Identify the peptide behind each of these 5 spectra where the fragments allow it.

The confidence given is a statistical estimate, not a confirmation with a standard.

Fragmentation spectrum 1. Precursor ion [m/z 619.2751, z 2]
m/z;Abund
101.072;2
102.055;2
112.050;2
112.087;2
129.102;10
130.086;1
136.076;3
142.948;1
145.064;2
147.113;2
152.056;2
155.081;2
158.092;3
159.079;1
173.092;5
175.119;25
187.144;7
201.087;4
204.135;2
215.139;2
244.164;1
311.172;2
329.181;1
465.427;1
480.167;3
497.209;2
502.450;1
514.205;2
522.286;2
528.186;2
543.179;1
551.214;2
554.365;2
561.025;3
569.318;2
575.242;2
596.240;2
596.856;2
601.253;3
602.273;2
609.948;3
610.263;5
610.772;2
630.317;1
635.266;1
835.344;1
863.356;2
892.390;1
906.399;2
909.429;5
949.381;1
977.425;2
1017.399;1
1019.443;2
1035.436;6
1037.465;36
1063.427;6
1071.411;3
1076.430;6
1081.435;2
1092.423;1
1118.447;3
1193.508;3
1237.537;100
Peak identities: none
Best candidate: no confident match

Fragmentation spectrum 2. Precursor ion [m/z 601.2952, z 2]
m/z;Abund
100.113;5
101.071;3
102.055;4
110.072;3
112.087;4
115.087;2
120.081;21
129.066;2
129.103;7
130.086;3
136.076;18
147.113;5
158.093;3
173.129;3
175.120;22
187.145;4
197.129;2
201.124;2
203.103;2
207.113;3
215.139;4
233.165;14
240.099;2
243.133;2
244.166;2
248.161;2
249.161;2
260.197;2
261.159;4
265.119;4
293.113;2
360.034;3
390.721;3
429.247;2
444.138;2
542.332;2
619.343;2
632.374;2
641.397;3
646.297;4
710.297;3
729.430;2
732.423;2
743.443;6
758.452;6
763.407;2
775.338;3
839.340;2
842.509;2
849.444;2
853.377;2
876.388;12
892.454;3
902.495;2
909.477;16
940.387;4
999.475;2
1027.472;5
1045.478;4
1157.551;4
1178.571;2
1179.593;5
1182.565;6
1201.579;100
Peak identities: none
Best candidate: no confident match

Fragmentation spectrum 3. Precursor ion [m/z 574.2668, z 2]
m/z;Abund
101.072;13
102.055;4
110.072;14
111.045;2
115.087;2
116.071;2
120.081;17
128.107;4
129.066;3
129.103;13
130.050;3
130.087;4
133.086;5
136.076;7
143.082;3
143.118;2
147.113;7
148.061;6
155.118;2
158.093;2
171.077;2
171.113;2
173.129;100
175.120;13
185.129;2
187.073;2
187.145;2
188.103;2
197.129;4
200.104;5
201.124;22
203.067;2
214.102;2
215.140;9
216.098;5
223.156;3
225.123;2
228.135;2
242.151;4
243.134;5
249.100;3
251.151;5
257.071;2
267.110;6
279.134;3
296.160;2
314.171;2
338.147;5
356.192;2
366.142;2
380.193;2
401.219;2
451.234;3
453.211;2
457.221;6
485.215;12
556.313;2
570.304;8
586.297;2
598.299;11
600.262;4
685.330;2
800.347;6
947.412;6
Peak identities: 148.061 is y1 +E, 600.262 is y5, 800.347 is y7 +AE, 947.412 is y8 +F, 201.124 is b2 +TV, 685.330 is b6, 130.050 is y1-H2O, 401.219 is b4-H2O, 173.129 is a2, 203.067 is internal SD, 223.156 is internal HI-CO, 249.100 is internal EH-H2O, 251.151 is internal HI, 267.110 is internal EH, 338.147 is internal AEH, 380.193 is internal EHI, 451.234 is internal AEHI, 453.211 is internal HISD, 485.215 is internal FAEH, 102.055 is immonium E, 110.072 is immonium H, 120.081 is immonium F
Best candidate: TVFAEHISDE
Estimated probability: 99%
Molecular formula: C50H74N12O19
Backbone bonds with an ion: 5 of 9

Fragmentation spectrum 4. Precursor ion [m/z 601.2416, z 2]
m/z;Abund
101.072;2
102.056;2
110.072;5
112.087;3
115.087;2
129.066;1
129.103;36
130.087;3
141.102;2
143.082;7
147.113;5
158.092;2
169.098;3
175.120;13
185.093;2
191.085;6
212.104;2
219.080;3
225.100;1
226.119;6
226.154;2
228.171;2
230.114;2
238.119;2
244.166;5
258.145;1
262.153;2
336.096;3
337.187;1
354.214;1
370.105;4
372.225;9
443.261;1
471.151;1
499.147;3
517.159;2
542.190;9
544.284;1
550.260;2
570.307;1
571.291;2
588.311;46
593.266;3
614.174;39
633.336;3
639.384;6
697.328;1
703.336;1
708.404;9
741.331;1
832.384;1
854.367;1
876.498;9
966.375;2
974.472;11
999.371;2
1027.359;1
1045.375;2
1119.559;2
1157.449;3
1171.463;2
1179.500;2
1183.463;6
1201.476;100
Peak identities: 175.120 is y1 +R, 262.153 is y2 +S, 588.311 is y5 +PQT, 703.336 is y6 +D, 832.384 is y7 +E, 219.080 is b2 +SM, 370.105 is b3 +E[Cation:Na], 499.147 is b4 +E, 614.174 is b5 +D, 1027.359 is b9, 158.092 is y1-NH3, 570.307 is y5-H2O, 571.291 is y5-NH3, 966.375 is y8-NH3, 191.085 is a2, 471.151 is a4, 999.371 is a9, 1201.476 is parent, 101.072 is immonium Q, 102.056 is immonium E, 112.087 is immonium R-NH3
Best candidate: SMEEDPQTSR and a sodium ion in place of a proton (+21.982 Da), position not fixed by the fragments
Estimated probability: 90%

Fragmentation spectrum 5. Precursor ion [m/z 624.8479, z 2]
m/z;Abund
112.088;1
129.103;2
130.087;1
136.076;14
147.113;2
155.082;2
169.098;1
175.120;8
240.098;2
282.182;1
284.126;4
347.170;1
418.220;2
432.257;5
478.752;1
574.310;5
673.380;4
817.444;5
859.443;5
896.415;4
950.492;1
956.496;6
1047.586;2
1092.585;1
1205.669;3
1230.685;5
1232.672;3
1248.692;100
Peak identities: 175.120 is y1 +R, 432.257 is y4 +VAS, 169.098 is b2 +AP, 282.182 is b3 +I, 817.444 is b8, 950.492 is y9-NH3, 1248.692 is parent, 112.088 is immonium R-NH3
Best candidate: APILIATDVASR and a sodium ion in place of a proton (+21.982 Da), position not fixed by the fragments
Estimated probability: 35%

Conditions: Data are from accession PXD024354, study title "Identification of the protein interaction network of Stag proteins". The sample comes from Homo sapiens. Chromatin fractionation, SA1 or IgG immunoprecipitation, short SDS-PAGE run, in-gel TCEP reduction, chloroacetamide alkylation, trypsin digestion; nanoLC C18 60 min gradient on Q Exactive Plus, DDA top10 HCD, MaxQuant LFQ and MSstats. Protein digestion was performed with trypsin. Processing: isotope clusters collapsed and converted to charge 1; other peaks left as measured.